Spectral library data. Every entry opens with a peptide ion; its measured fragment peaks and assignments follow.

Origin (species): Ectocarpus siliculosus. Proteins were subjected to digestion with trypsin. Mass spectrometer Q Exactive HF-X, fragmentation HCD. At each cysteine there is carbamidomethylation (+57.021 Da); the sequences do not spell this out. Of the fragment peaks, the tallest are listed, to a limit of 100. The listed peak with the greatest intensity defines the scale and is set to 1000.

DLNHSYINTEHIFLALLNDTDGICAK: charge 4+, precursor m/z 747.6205
[217.081:93] internal DT; [218.150:67] y2; [227.176:34] internal LL; [228.135:55] internal LN; [229.117:29] b2;
[230.076:68] internal ND; [261.158:31] internal IF; [283.144:38]; [302.275:78]; [306.160:43];
[326.133:101] b3-NH3; [343.162:42] b3; [344.148:44]; [378.180:273] y3; [399.183:32];
[425.202:66]; [431.191:35] y8-H2O++; [444.217:37]; [449.184:39]; [480.215:41] b4;
[491.264:38] y4; [500.236:39]; [548.286:281] y5; [557.305:33]; [567.255:33] b5;
[648.798:56]; [654.289:32] b11-NH3++; [662.798:410] b11++; [663.307:636] y6; [705.333:84];
[710.340:40] b12-H2O++; [714.370:32]; [719.340:447] b12++; [730.304:34]; [739.334:29];
[764.359:320] y7; [771.397:41]; [778.385:37]; [778.876:55]; [779.383:68];
[784.367:54] b13-NH3++; [790.385:61]; [792.875:585] b13++; [807.405:48]; [826.932:28];
[827.426:56]; [835.415:82]; [840.909:51] b14-NH3++; [843.395:56] b7; [844.388:28];
[847.439:28]; [849.417:677] b14++; [856.451:29]; [861.374:47] y8-H2O; [863.412:29];
[867.432:35]; [870.938:44]; [871.433:53]; [875.930:70] b15-H2O++; [876.430:85] b15-NH3++;
[879.386:267] y8; [884.935:1000] b15++; [891.451:44]; [892.466:38]; [894.945:58];
[895.452:209]; [895.950:293]; [899.980:41]; [900.496:60]; [901.434:135];
[902.465:53]; [906.453:66]; [913.948:32]; [919.435:38]; [927.475:56];
[933.459:90]; [941.479:216] b16++; [944.457:29]; [952.975:76]; [953.467:164];
[958.392:63]; [975.425:82] y9-H2O; [976.403:136] y9-NH3; [984.472:38]; [992.473:58];
[993.430:407] y9; [995.421:67]; [998.502:28]; [1025.530:59]; [1058.495:40] b9;
[1075.514:40]; [1076.519:42]; [1083.524:32]; [1089.486:58] y10-NH3; [1106.511:66] y10;
[1185.586:31]; [1187.530:107] b10; [1309.621:41]; [1324.575:43]; [1438.678:29]
Chance of being right: 0.99

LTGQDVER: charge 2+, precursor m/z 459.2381
[70.066:83]; [72.081:54] imm. V; [73.541:14]; [74.061:45] imm. T; [78.146:24];
[84.045:42] imm. E-H2O; [84.081:184]; [86.097:1000] imm. L/I; [86.103:26]; [90.955:14];
[101.071:59] imm. Q; [102.056:144] imm. E; [110.071:31]; [120.081:95]; [125.108:39];
[129.066:19]; [129.103:396]; [130.087:223]; [131.081:22] internal TG-CO; [142.123:178];
[143.081:32]; [147.113:404]; [152.071:39]; [152.107:78]; [158.093:23] y1-NH3;
[159.077:59] internal TG; [169.060:25]; [169.134:92]; [173.129:48]; [175.119:179] y1;
[185.165:55]; [186.088:36] internal GQ; [187.106:18]; [187.144:520] a2; [197.129:55] b2-H2O;
[201.124:27]; [215.139:270] b2; [215.935:26]; [215.953:74]; [226.156:27];
[240.135:25]; [244.166:88] a3; [254.151:35] b3-H2O; [257.125:26]; [258.146:90];
[276.157:35]; [287.136:37] y2-NH3; [289.189:19]; [301.114:19] internal GQD; [302.262:18];
[304.162:64] y2; [311.171:16]; [314.656:27] y5-H2O++; [343.658:31] y6-NH3++; [350.154:18];
[373.714:26]; [385.673:22]; [391.689:18]; [393.694:19] y7-H2O++; [399.231:38];
[402.696:34] y7++; [403.234:180] y3; [420.208:19]; [428.213:18]; [430.258:90];
[449.756:24]; [450.241:58]; [518.257:170] y4; [528.279:175]; [549.115:17];
[551.255:20]; [562.296:26]; [613.367:51]; [629.288:23] y5-NH3; [641.362:127];
[646.317:73] y5; [675.381:34]; [684.382:27]; [686.306:38] y6-NH3; [703.337:616] y6;
[742.406:63]; [770.407:112]; [788.404:27]; [804.383:202] y7; [805.402:52];
[814.365:31]
Chance of being right: 0.99